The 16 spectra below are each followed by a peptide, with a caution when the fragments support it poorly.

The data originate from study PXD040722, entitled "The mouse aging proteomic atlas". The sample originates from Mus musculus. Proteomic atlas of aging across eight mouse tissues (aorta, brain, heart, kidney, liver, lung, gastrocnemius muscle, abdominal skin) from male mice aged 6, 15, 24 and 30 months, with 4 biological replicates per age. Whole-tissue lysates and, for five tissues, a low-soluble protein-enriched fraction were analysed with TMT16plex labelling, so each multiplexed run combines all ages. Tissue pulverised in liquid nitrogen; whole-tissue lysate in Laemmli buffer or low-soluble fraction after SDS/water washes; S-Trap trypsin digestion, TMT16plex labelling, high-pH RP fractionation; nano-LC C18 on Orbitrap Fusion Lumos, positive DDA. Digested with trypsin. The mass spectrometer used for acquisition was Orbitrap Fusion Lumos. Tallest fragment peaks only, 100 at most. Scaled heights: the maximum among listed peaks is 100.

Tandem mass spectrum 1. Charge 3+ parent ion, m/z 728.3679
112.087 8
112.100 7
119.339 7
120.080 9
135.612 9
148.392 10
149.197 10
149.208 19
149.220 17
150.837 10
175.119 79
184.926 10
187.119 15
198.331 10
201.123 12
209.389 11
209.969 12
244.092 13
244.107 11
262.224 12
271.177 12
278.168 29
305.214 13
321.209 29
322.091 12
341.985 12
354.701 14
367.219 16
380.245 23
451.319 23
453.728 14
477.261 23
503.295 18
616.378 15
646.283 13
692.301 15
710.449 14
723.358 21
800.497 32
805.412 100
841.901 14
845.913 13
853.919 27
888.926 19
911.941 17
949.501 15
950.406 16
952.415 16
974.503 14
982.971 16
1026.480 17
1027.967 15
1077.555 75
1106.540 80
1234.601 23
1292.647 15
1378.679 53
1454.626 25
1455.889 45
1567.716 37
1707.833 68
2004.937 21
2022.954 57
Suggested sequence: [+304.2071]-GN[+0.9840]RGDSVDQC[+45.9877]ALIQSIR
Conf.: very likely, 90%
Other possibilities: none found
Identified fragments:
y1	175.119
y4	503.295
y5	616.378
y7	800.497
y8	949.501
y9	1077.555
y12	1378.679
y15(2+)	853.919
b2	477.261
b5	805.412
b8	1106.540
b9	1234.601
b10(2+)	692.301
b11	1454.626
b12	1567.716
y2-NH3	271.177
int SI	201.123
int DQ	244.092
Imm-R-NH3	112.087
cleaved tag	305.214

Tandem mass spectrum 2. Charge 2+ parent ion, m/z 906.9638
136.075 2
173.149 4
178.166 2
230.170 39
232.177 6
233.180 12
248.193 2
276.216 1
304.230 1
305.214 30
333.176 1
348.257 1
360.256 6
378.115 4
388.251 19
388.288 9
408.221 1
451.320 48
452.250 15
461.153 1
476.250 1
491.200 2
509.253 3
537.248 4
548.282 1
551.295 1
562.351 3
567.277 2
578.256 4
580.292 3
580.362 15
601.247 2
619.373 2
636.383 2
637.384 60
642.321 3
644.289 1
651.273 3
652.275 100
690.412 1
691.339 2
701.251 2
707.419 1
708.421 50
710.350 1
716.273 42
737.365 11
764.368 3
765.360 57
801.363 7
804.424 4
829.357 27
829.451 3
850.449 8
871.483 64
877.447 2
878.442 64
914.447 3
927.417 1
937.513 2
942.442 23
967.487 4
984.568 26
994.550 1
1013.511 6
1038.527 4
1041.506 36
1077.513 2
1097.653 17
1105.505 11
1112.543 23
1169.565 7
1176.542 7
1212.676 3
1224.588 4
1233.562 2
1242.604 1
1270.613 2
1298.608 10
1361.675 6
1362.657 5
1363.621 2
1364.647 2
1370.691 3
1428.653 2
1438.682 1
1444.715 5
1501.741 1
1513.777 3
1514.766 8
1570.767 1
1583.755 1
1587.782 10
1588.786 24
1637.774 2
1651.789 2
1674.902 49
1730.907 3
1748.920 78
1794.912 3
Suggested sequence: [+304.2071]-M[+15.9949]C[+45.9877]DIIYAGEK[+304.2071]
Conf.: very likely, 90%
Other possibilities: none found
Identified fragments:
y1	451.320
y2	580.362
y3	637.384
y4	708.421
y5	871.483
y6	984.568
y7	1097.653
y8	1212.676
y9	1361.675
b1	452.250
b2	601.247
b3	716.273
b4	829.357
b5	942.442
b6	1105.505
b7	1176.542
b8	1233.562
y2-H2O	562.351
y3-H2O	619.373
y4-H2O	690.412
b2-CH4SO	537.248
b3-CH4SO	652.275
b4-CH4SO	765.360
b5-CH4SO	878.442
b6-CH4SO	1041.506
b7-CH4SO	1112.543
b8-CH4SO	1169.565
b9-CH4SO	1298.608
a4	801.363
a5	914.447
a6	1077.513
int C[+45.9877]DI	378.115
int C[+45.9877]DII	491.200
Imm-Y	136.075
cleaved tag	305.214

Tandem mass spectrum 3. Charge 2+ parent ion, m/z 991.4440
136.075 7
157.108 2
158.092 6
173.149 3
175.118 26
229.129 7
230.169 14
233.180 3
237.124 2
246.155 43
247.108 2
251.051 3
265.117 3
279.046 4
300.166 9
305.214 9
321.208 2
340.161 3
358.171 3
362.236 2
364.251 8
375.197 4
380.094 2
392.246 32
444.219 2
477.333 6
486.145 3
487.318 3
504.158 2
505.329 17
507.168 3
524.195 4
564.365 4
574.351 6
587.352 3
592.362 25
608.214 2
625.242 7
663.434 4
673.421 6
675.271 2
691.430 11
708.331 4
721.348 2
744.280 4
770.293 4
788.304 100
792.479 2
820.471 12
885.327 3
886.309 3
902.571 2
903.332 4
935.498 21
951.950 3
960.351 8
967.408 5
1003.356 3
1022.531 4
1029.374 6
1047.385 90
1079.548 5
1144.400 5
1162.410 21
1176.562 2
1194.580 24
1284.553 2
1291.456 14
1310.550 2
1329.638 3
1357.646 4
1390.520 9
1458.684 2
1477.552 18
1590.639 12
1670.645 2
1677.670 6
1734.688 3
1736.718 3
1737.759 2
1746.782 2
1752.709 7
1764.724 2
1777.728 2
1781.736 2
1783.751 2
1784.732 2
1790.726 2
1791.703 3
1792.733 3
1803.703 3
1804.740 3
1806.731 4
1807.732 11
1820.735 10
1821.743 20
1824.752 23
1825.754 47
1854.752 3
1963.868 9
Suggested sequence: [+304.2071]-SLSVEDSGDYTC[+45.9877]EAR
Conf.: very likely, 90%
Other possibilities: none found
Identified fragments:
y1	175.118
y2	246.155
y3	375.197
y4	524.195
y5	625.242
y6	788.304
y7	903.332
y8	960.351
y9	1047.385
y10	1162.410
y11	1291.456
y12	1390.520
y13	1477.552
y14	1590.639
b1	392.246
b2	505.329
b3	592.362
b4	691.430
b5	820.471
b6	935.498
b7	1022.531
b8	1079.548
b9	1194.580
b10	1357.646
b11	1458.684
b13	1736.718
y1-H2O	157.108
y1-NH3	158.092
y2-NH3	229.129
y3-NH3	358.171
y4-NH3	507.168
y5-NH3	608.214
y6-H2O	770.293
y7-H2O	885.327
y7-NH3	886.309
y9-H2O	1029.374
y10-H2O	1144.400
b2-H2O	487.318
b3-H2O	574.351
b4-H2O	673.421
b9-H2O	1176.562
a1	364.251
a2	477.333
a3	564.365
a4	663.434
a5	792.479
a10	1329.638
int YT-CO	237.124
int YT-H2O	247.108
int TC[+45.9877]	251.051
int YT	265.117
int C[+45.9877]E	279.046
int TC[+45.9877]E	380.094
Imm-Y	136.075
cleaved tag	305.214

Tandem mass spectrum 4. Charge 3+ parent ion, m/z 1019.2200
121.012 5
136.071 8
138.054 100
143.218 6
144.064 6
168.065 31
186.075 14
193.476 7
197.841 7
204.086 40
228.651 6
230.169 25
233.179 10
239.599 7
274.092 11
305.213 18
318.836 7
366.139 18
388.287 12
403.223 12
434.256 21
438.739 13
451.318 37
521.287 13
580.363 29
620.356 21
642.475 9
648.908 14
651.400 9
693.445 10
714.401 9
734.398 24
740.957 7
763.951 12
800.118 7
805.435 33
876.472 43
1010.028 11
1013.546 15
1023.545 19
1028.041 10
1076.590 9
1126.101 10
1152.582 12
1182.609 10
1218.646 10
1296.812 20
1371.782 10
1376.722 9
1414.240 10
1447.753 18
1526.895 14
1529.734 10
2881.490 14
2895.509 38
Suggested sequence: (tmtpro)-ESVNAAFEM(diox)TLTEGNK(tmtpro)LEK(tmtpro)
Conf.: very likely, 85%
Other possibilities: none found
Molecular formula: C114[13C]21H222N26[15N]6O44S | Precursor error: +0.5 ppm | Bonds covered: 13 of 18
Identified fragments:
y1	451.318
y2	580.363
y3	693.445
y6	1296.812
y6(2+)	648.908
y8	1526.895
y8(2+)	763.951
y14(2+)	1126.101
y16(2+)	1218.646
b1	434.256
b2	521.287
b3	620.356
b4	734.398
b5	805.435
b6	876.472
b7	1023.545
b8	1152.582
b11	1529.734
precursor-NH3(3+)	1013.546
cleaved tag	305.213

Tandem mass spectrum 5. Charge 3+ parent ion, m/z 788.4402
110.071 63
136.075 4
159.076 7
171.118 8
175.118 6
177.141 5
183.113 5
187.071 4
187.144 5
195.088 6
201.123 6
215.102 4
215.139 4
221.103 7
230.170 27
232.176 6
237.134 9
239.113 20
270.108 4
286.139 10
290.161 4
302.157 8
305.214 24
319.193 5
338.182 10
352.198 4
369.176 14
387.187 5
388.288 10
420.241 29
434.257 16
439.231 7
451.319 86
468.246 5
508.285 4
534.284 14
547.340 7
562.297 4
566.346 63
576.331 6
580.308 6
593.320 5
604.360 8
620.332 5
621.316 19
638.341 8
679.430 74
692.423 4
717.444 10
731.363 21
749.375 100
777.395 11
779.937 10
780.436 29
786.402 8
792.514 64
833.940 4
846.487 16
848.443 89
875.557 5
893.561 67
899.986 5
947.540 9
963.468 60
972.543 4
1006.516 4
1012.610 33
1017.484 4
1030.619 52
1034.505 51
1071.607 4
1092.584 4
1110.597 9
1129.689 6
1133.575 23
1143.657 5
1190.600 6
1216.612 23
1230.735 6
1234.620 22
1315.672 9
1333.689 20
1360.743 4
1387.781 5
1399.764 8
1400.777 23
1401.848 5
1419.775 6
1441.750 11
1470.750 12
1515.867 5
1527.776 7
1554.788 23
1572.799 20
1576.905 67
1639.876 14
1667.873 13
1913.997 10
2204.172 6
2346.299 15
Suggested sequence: (tmtpro)-DNSQVN(deam)AVTVHTLLDK(tmtpro)
Conf.: near certain, 99%
Other possibilities: none found
Molecular formula: C90[13C]14H173N23[15N]4O34 | Precursor error: -0.1 ppm | Bonds covered: 15 of 15
Identified fragments:
y1	451.319
y2	566.346
y3	679.430
y4	792.514
y5	893.561
y6	1030.619
y7	1129.689
y8	1230.735
y11	1515.867
y15(2+)	972.543
b1	420.241
b2	534.284
b3	621.316
b4	749.375
b5	848.443
b6	963.468
b7	1034.505
b8	1133.575
b9	1234.620
b10	1333.689
b11	1470.750
b12(2+)	786.402
y5-H2O	875.557
y6-H2O	1012.610
b4-H2O	731.363
b7-NH3	1017.484
b9-H2O	1216.612
b10-H2O	1315.672
b12-H2O(2+)	777.395
b13-H2O(2+)	833.940
a3	593.320
a7	1006.516
int N(deam)A-CO	159.076
int VT-H2O	183.113
int N(deam)A	187.071
int TL-CO	187.144
int VT	201.123
int VN(deam)	215.102
int TL	215.139
int HT-H2O	221.103
int VH	237.134
int HT	239.113
int VN(deam)A	286.139
int TVH	338.182
int HTL	352.198
int N(deam)AVT	387.187
int TVHT	439.231
Imm-H	110.071
cleaved tag	305.214

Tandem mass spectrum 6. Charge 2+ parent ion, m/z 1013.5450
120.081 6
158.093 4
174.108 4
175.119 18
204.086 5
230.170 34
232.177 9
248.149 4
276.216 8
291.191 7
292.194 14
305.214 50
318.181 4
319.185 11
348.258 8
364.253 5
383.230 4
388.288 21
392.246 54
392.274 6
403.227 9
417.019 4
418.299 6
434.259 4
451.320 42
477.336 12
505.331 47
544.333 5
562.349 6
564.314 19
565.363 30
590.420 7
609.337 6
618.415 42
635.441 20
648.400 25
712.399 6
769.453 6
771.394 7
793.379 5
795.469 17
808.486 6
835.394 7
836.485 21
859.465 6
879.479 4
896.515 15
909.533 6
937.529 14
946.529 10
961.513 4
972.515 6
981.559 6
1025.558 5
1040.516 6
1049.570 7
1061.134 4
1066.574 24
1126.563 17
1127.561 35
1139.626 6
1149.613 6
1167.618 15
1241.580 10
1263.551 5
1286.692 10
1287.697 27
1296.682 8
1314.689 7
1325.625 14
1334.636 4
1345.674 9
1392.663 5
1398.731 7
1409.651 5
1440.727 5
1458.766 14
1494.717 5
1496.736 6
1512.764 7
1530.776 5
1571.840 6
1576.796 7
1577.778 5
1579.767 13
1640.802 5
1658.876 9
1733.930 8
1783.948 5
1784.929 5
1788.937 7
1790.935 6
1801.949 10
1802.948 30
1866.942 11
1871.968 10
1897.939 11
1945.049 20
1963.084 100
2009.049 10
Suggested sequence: (tmtpro)-SLLW(diox)TETFM(ox)NK(tmtpro)
Conf.: very likely, 90%
Other possibilities: none found
Molecular formula: C79[13C]14H146N16[15N]4O27S | Precursor error: +0.8 ppm | Bonds covered: 10 of 10
Identified fragments:
y1	451.320
y2	565.363
y3	712.399
y4	859.465
b1	392.246
b2	505.331
b3	618.415
b4	836.485
b5	937.529
b6	1066.574
b7	1167.618
b8	1314.689
y3-CH4SO	648.400
y4-CH4SO	795.469
y5-CH4SO	896.515
y6-CH4SO	1025.558
b7-H2O	1149.613
b8-H2O	1296.682
a1	364.253
a2	477.336
a3	590.420
a4	808.486
a5	909.533
a7	1139.626
a8	1286.692
Imm-F	120.081
cleaved tag	305.214

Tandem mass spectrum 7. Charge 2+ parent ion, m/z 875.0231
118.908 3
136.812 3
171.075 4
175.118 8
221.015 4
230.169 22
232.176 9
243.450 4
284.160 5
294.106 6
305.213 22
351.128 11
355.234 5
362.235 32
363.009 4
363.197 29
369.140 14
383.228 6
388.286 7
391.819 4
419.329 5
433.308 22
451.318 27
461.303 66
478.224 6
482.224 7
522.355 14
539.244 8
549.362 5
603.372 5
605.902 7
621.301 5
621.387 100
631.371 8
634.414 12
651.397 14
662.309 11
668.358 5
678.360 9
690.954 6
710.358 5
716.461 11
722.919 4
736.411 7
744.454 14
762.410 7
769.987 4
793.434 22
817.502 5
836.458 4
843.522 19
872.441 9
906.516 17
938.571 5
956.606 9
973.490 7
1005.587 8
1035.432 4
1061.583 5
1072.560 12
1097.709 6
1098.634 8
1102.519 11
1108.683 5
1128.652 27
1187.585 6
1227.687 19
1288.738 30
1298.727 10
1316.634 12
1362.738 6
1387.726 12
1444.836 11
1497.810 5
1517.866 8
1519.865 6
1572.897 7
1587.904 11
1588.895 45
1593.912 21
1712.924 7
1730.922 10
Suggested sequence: (tmtpro)-GVP(ox)GIVIGDP(ox)GK(tmtpro)
Conf.: likely, 75%
Other possibilities: none found
Identified fragments:
y1	451.318
y3	621.387
y4	736.411
y5	793.434
y6	906.516
y7	1005.587
y10	1288.738
b1	362.235
b2	461.303
b4	631.371
b5	744.454
b6	843.522
b7	956.606
b9	1128.652
b11	1298.727
y3-H2O	603.372
a2	433.308
a5	716.461
int P(ox)G	171.075
int P(ox)GI	284.160
int VP(ox)GI	383.228
cleaved tag	305.213

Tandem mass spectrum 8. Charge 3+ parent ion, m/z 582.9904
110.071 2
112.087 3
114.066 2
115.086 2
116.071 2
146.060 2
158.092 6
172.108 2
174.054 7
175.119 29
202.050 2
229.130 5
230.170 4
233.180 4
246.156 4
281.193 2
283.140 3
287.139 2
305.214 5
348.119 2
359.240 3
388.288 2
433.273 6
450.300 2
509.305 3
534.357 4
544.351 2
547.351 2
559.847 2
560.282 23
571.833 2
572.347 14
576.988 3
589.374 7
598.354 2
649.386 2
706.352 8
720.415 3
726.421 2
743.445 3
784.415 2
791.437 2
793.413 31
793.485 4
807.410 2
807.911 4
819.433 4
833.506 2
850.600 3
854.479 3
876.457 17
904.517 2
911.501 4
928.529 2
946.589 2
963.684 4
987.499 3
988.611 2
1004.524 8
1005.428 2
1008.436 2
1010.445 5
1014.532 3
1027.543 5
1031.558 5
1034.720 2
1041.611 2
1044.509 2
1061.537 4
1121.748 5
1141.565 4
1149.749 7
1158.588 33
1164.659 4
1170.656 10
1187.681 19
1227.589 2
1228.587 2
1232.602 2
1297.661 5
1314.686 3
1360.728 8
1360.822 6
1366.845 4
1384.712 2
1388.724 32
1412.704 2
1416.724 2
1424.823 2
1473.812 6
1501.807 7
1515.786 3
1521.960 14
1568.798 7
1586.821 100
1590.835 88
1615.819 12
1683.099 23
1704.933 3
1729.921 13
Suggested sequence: (tmtpro)-QRPGQGLEW(diox)IAR
Conf.: very likely, 90%
Other possibilities: none found
Molecular formula: C70[13C]7H124N22[15N]2O22 | Precursor error: -0.2 ppm | Bonds covered: 11 of 11
Identified fragments:
y1	175.119
y2	246.156
y3	359.240
y5	706.352
y6	819.433
y7	876.457
y8	1004.524
y9	1061.537
y10	1158.588
y11	1314.686
b1	433.273
b2	589.374
b4	743.445
b6	928.529
b7	1041.611
b8	1170.656
b9	1388.724
b10	1501.807
y1-NH3	158.092
y2-NH3	229.130
y4-NH3	560.282
y9-NH3	1044.509
y10-NH3	1141.565
y11-NH3	1297.661
b2-NH3	572.347
b4-NH3	726.421
b5-NH3	854.479
b6-NH3	911.501
a9	1360.728
a10	1473.812
precursor-H2O(3+)	576.988
int PGQ	283.140
Imm-R-NH3	112.087
cleaved tag	305.214

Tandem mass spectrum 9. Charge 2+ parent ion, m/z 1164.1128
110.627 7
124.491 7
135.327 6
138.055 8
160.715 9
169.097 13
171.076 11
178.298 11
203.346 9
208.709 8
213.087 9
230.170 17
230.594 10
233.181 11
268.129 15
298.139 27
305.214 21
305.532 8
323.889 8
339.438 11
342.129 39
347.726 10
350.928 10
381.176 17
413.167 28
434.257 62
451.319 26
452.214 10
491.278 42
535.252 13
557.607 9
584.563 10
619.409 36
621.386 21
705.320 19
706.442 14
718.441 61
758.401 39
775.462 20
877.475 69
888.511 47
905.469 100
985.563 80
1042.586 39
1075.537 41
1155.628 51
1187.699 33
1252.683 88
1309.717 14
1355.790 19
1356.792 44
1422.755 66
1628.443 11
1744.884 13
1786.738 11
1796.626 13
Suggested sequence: (tmtpro)-EGPP(ox)GFP(ox)GPP(ox)GPP(ox)GPP(ox)GK(tmtpro)
Conf.: likely, 70%
Other possibilities: (tmtpro)-EGP(ox)PGFP(ox)GPP(ox)GPP(ox)GPP(ox)GK(tmtpro), long shot, 5%
The doubt is over which residue is modified.
Identified fragments for the leading candidate:
y1	451.319
y3	621.386
y4	718.441
y5	775.462
y6	888.511
y7	985.563
y8	1042.586
y9	1155.628
y10	1252.683
y11	1309.717
y12	1422.755
b1	434.257
b2	491.278
b5	758.401
b6	905.469
b8	1075.537
a6	877.475
int P(ox)G	171.076
int GPP(ox)	268.129
int P(ox)GPP(ox)	381.176
int P(ox)GPP(ox)GP	535.252
cleaved tag	305.214

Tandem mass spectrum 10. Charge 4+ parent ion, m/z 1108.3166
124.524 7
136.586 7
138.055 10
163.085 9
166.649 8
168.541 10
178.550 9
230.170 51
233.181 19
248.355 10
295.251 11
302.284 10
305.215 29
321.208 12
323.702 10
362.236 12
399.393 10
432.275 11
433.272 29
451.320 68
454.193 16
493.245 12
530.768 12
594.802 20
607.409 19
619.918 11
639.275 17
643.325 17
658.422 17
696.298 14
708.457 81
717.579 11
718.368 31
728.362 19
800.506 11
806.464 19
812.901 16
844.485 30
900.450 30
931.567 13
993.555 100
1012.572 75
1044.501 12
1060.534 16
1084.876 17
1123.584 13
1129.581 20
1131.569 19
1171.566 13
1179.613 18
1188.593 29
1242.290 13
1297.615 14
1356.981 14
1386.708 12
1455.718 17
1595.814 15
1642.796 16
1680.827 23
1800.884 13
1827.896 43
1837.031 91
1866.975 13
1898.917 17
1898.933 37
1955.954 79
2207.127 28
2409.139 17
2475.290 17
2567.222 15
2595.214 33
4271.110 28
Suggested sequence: (tmtpro)-GAP(ox)GDRGEAGPP(ox)GPAGFAGPP(ox)GADGQPGAK(tmtpro)GEP(ox)GDTGVK(tmtpro)
Conf.: likely, 70%
Other possibilities: none found
Identified fragments:
y1	451.320
y3	607.409
y4	708.457
y7	993.555
y9	1179.613
y10(2+)	806.464
y13	1837.031
y20	2475.290
b1	362.236
b2	433.272
b5	718.368
b8	1060.534
b8(2+)	530.768
b9	1131.569
b10	1188.593
b10(2+)	594.802
b11(2+)	643.325
b13	1455.718
b13(2+)	728.362
b16	1680.827
b17	1827.896
b18	1898.933
b19	1955.954
b24	2409.139
b26(2+)	1297.615
b10-NH3	1171.566
int PP(ox)GAD	454.193
int PGAK(tmtpro)	658.422
int PGAK(tmtpro)GE	844.485
cleaved tag	305.215

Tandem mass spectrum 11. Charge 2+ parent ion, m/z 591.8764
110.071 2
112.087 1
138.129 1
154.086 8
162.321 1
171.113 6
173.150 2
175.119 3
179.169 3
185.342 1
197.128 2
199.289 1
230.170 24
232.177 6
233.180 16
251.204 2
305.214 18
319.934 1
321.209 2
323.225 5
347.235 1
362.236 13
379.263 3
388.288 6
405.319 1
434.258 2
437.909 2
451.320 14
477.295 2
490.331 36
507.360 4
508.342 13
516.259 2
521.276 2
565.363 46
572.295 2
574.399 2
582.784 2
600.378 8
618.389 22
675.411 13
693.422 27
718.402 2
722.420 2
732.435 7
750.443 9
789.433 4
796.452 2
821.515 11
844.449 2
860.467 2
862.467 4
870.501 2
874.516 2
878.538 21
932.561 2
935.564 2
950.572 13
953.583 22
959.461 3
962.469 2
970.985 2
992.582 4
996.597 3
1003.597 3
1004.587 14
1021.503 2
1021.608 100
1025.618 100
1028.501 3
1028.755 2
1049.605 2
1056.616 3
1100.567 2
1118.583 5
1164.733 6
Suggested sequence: K(tmtpro)GGAGGK(tmtpro)
Conf.: toss-up, 50%
Other possibilities: none found
Identified fragments:
y1	451.320
y2	508.342
y3	565.363
y5	693.422
y6	750.443
b2	490.331
b4	618.389
b5	675.411
b6	732.435
b4-H2O	600.378
cleaved tag	305.214

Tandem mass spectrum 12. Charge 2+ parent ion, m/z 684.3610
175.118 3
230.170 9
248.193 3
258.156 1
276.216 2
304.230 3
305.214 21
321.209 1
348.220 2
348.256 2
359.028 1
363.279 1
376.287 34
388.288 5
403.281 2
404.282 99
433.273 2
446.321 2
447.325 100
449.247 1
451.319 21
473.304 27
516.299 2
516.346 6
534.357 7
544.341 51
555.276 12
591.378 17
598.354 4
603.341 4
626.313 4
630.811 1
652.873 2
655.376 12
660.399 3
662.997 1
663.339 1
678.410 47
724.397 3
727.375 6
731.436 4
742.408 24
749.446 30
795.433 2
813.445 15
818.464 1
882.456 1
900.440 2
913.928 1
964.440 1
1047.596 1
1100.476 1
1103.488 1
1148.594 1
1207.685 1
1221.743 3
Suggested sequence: [+304.2071]-VC[+47.9847]ASGM[+15.9949]K[+304.2071]
Conf.: toss-up, 40%
Other possibilities: none found
Identified fragments:
y1	451.319
y2	598.354
y3	655.376
y4	742.408
y5	813.445
y6	964.440
b1	404.282
b2	555.276
b3	626.313
y2-CH4SO	534.357
y3-CH4SO	591.378
y4-CH4SO	678.410
y4-H2O	724.397
y5-CH4SO	749.446
y5-H2O	795.433
y6-CH4SO	900.440
a1	376.287
cleaved tag	305.214

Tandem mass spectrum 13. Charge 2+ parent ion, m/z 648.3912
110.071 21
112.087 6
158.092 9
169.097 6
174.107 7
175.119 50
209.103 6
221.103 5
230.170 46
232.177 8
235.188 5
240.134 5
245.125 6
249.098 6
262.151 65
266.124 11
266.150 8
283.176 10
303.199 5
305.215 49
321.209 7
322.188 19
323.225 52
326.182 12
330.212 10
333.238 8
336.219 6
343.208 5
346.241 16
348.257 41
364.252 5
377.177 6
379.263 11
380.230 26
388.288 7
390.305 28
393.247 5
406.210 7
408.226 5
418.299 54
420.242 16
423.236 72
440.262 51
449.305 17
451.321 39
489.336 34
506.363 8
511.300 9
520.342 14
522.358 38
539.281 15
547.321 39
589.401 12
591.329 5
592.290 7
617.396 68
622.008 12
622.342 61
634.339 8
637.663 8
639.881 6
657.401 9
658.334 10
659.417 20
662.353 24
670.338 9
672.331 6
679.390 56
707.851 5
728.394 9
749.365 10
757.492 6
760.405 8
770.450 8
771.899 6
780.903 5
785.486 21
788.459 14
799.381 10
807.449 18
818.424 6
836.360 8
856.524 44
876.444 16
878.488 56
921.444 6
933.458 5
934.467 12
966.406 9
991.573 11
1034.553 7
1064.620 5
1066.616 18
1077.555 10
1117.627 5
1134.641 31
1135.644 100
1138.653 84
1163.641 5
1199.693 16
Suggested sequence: (tmtpro)-IAQPAAPPAR
Conf.: near certain, 99%
Other possibilities: none found
Molecular formula: C52[13C]7H99N15[15N]2O15 | Precursor error: -0.3 ppm | Bonds covered: 7 of 9
Identified fragments:
y1	175.119
y3	343.208
y4	440.262
y5	511.300
y7	679.390
y8	807.449
y9	878.488
b1	418.299
b2	489.336
b3	617.396
b5	785.486
b6	856.524
y1-NH3	158.092
y3-NH3	326.182
y4-NH3	423.236
a1	390.305
a3	589.401
a5	757.492
precursor-NH3(2+)	639.881
int PAA	240.134
int APP	266.150
Imm-R-NH3	112.087
cleaved tag	305.215

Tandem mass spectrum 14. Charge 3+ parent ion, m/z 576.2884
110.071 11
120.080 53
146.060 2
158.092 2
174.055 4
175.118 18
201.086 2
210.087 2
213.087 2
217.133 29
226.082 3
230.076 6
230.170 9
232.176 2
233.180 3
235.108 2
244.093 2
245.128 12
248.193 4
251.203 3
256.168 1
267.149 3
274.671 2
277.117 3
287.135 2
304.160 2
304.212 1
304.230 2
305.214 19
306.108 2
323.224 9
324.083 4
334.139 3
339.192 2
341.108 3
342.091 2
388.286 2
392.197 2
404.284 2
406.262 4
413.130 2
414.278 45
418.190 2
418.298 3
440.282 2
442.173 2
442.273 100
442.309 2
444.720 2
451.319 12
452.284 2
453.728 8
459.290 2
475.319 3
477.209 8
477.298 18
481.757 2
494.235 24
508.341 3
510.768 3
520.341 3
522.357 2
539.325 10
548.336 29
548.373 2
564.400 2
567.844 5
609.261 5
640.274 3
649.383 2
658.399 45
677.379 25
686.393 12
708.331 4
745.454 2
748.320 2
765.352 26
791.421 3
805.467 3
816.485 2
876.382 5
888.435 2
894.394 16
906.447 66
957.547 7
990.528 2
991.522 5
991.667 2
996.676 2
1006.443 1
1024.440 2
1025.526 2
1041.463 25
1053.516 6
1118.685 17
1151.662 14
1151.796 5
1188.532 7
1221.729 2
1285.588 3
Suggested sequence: (tmtpro)-HPFFEGVDW(kyn)ER
Conf.: very likely, 90%
Other possibilities: none found
Molecular formula: C74[13C]7H112N18[15N]2O22 | Precursor error: -0.1 ppm | Bonds covered: 10 of 10
Identified fragments:
y1	175.118
y2	304.160
y3	494.235
y4	609.261
y5	708.331
y6	765.352
y7	894.394
y8	1041.463
y9	1188.532
y10	1285.588
b1	442.273
b2	539.325
b3	686.393
b5(2+)	481.757
y1-NH3	158.092
y2-NH3	287.135
y3-NH3	477.209
y6-NH3	748.320
y7-H2O	876.382
y8-NH3	1024.440
a1	414.278
a3	658.399
int PF-CO	217.133
int PF	245.128
int FE	277.117
int DW(kyn)	306.108
int FEG	334.139
int PFF	392.197
Imm-H	110.071
Imm-F	120.080
cleaved tag	305.214

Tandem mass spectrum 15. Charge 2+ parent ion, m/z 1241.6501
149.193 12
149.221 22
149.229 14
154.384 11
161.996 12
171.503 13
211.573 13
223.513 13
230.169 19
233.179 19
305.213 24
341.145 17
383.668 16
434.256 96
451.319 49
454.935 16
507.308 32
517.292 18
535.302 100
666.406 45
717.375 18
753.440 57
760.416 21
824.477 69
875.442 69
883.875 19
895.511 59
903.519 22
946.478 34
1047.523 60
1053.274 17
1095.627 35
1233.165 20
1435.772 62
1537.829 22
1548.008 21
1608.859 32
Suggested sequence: (tmtpro)-ETPQN(deam)ATPNESLAASSQK(tmtpro)
Conf.: near certain, 98%
Other possibilities: none found
Molecular formula: C92[13C]14H174N24[15N]4O39 | Precursor error: +0.5 ppm | Bonds covered: 12 of 17
Identified fragments:
y1	451.319
y3	666.406
y4	753.440
y5	824.477
y6	895.511
y8	1095.627
y11	1435.772
b1	434.256
b2	535.302
b4	760.416
b5	875.442
b6	946.478
b7	1047.523
b2-H2O	517.292
a2	507.308
int PQN(deam)	341.145
cleaved tag	305.213

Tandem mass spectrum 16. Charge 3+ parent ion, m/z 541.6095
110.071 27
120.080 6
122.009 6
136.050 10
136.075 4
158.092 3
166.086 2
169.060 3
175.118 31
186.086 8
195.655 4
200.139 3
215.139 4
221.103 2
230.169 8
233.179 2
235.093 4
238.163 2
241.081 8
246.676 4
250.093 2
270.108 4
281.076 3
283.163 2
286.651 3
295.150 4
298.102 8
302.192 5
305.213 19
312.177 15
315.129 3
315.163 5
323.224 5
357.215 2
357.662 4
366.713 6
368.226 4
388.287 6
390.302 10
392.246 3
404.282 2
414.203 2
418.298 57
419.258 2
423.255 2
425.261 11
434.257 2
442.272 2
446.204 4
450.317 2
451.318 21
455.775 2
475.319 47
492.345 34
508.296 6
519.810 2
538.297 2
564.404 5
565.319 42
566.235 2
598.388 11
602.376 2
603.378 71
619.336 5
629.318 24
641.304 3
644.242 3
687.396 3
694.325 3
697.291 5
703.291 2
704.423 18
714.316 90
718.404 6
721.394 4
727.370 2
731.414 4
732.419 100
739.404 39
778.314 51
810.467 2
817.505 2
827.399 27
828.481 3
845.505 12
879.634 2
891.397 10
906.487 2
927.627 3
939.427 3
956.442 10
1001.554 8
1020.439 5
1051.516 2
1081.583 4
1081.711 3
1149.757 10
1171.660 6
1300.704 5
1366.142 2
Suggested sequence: [+304.2071]-LGQELC[+45.9877]GM[+15.9949]LHR
Conf.: very likely, 90%
Other possibilities: none found
Identified fragments:
y1	175.118
y2	312.177
y3	425.261
y4(2+)	286.651
y5	629.318
y5(2+)	315.163
y6	778.314
y7	891.397
y7(2+)	446.204
y8	1020.439
b1	418.298
b2	475.319
b3	603.378
b4	732.419
b5	845.505
b7	1051.516
y1-NH3	158.092
y2-NH3	295.150
y4-CH4SO	508.296
y5-CH4SO	565.319
y5-CH4SO(2+)	283.163
y6-CH4SO	714.316
y7-CH4SO	827.399
y7-CH4SO(2+)	414.203
y8-CH4SO	956.442
y9-NH3(2+)	566.235
b5-NH3	828.481
a1	390.302
a4	704.423
a5	817.505
int GQ	186.086
int GQE	315.129
Imm-H	110.071
cleaved tag	305.213